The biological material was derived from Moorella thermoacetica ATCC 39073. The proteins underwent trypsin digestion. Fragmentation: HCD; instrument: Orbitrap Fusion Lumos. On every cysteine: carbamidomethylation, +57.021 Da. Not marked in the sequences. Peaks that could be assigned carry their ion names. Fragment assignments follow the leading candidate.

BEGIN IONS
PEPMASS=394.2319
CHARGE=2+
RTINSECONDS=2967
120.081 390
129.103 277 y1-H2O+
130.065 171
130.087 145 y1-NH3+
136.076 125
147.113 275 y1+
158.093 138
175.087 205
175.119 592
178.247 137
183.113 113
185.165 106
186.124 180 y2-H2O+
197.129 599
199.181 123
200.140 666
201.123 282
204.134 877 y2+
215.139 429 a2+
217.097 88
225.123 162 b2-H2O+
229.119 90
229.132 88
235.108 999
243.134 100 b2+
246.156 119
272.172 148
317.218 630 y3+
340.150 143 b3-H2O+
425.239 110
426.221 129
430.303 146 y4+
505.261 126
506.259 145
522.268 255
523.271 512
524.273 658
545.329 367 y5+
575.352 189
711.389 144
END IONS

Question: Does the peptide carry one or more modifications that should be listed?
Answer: Nope.

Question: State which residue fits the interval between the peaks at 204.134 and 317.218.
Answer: gap=113.084; residue=leucine or isoleucine (L/I); residue mass=113.084

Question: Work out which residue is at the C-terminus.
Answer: Lysine [K].

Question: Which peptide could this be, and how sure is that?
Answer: ELDILGK [0.99]